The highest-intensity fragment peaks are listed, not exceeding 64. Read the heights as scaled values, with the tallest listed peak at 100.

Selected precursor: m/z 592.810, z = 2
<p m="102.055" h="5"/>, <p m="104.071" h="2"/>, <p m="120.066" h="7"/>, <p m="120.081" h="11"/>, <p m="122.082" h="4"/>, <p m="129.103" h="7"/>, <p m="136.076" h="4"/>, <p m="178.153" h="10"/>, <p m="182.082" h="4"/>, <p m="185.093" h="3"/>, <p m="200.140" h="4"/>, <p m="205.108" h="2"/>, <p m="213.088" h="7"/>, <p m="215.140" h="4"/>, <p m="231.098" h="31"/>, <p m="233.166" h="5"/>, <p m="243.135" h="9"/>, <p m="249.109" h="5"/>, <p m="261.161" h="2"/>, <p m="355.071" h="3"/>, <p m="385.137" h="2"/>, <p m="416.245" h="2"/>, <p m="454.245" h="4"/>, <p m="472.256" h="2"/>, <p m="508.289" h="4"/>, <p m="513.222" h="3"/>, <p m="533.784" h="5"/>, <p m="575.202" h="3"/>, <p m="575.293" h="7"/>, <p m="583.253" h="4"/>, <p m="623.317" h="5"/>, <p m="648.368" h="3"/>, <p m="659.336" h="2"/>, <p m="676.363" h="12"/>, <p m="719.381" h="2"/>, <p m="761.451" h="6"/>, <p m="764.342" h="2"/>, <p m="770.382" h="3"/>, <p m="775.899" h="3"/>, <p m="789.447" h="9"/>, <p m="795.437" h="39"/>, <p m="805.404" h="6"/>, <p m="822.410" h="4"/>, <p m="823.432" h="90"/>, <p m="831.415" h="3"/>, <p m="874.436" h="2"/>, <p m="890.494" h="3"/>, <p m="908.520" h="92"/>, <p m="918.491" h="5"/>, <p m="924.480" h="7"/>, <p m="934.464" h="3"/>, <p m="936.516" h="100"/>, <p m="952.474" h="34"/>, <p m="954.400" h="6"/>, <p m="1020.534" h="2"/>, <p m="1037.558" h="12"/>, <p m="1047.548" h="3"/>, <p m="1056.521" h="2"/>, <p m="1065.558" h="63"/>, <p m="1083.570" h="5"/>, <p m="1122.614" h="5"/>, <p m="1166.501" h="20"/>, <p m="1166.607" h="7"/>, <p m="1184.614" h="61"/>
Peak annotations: {"120.066": "y1 +T", "249.109": "y2 +E", "1056.521": "y8", "416.245": "b3 +KRM", "676.363": "b5 +PY", "823.432": "b6 +F", "936.516": "b7 +I", "1065.558": "b8 +E", "102.055": "y1-H2O", "231.098": "y2-H2O", "659.336": "b5-NH3", "1047.548": "b8-H2O", "648.368": "a5", "795.437": "a6", "908.520": "a7", "1037.558": "a8", "1184.614": "prec", "215.140": "IE-CO internal", "233.166": "FI-CO internal", "243.135": "IE internal", "261.161": "FI internal", "120.081": "immonium F", "136.076": "immonium Y"}
Best hit: KRMPYFIET, very high, 99%
Molecular formula: C55H85N13O14S; Theoretical neutral mass: 1183.6060 Da; Matched intensity: 72%; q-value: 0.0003; From protein: DNA-directed RNA polymerase III subunit RPC7 (POLR3G, O15318); Taxon: Homo sapiens; Observed mass: 1183.605 Da; Order not fixed by the main ion series: R2-M3, P4-Y5

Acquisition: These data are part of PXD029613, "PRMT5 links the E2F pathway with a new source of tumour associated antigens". Origin (species): Homo sapiens. Sample details: strain: HCT116; material: colon cancer cells. Take into account that no protease digestion was applied to these peptides. Run on Orbitrap Fusion Lumos.